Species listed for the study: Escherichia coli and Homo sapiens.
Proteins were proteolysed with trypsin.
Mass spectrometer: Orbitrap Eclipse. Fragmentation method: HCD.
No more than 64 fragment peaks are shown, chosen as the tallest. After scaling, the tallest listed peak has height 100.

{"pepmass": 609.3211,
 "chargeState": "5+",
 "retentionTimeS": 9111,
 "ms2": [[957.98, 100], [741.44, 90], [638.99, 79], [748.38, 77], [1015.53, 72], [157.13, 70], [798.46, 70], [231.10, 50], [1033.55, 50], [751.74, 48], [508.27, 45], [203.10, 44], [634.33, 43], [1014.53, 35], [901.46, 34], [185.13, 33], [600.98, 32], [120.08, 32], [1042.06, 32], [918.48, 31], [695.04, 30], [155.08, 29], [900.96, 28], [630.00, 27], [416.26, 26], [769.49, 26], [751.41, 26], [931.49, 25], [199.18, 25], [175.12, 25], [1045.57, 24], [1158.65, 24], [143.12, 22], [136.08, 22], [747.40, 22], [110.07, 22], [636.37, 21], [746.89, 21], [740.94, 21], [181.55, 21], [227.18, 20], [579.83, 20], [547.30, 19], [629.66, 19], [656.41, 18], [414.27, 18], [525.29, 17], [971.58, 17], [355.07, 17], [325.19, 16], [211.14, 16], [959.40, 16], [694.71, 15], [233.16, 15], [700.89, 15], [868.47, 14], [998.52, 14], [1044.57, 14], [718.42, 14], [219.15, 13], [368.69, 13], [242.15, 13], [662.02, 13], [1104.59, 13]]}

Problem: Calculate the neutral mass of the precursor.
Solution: 3041.569 Da, where the mass equals 5 times (m/z − 1.00728).

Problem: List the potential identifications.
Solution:
* HLDRVDSILLTHIGDDNLPGINSMLQR, 0.99

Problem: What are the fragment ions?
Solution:
| m/z | ion |
|---|---|
| 110.07 | immonium H |
| 175.12 | y1+ |
| 325.19 | int. NLP |
| 368.69 | b6++ |
| 416.26 | y3+ |
| 508.27 | y9++ |
| 525.29 | b9++ |
| 547.30 | y4+ |
| 600.98 | b16+++ |
| 634.33 | y5+ |
| 638.99 | b17+++ |
| 700.89 | b12++ |
| 748.38 | y6+ |
| 900.96 | b16++ |
| 901.46 | y8-NH3+ |
| 918.48 | y8+ |
| 931.49 | y25+++ |
| 957.98 | b17++ |
| 998.52 | y9-NH3+ |
| 1014.53 | b18++ |
| 1015.53 | y9+ |

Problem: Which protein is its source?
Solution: Microtubule-associated protein 1B (MAP1B, P46821, Homo sapiens), residues 300 to 326.

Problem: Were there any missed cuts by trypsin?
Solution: The enzyme failed to cut after R4, giving a count of 1.

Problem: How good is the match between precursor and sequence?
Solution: The mass error is -0.8 ppm, as the calculated m/z is 609.3216.

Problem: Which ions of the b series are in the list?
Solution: b6, b9, b12, b16, b17 and b18.